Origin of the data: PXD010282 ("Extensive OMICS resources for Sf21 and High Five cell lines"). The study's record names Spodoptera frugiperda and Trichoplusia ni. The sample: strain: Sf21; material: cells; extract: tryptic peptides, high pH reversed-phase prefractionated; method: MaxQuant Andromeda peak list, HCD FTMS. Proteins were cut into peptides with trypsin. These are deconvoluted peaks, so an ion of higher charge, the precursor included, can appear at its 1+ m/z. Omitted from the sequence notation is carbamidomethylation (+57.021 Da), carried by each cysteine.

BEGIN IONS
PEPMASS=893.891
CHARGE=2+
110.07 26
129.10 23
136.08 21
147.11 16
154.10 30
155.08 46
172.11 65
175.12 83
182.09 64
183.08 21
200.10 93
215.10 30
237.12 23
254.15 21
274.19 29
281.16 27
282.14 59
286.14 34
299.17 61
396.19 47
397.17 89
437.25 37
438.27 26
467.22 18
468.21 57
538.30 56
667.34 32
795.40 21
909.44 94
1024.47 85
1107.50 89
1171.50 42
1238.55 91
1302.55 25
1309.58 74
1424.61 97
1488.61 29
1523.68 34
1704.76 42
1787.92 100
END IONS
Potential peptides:
  QAVDAMM(ox)DNQETYVR	near certain, 98%
Mods: oxidation on M7
Backbone bonds with an ion: 12 of 14
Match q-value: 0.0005
Measured neutral mass: 1785.767 Da
Ion assignments:
ion	m/z
y1	175.12
y2	274.19
y3	437.25
y4	538.30
y5	667.34
y6	795.40
y7	909.44
y8	1024.47
y9	1171.50
y10	1302.55
y12	1488.61
b2	200.10
b3	299.17
y9-CH4SO	1107.50
y10-CH4SO	1238.55
y11-CH4SO	1309.58
y12-CH4SO	1424.61
y13-CH4SO	1523.68
b2-H2O	182.09
b2-NH3	183.08
b3-H2O	281.16
b3-NH3	282.14
b4-H2O	396.19
b4-NH3	397.17
b5-H2O	467.22
b5-NH3	468.21
a2	172.11
int. VD	215.10
int. AVD	286.14
imm Y	136.08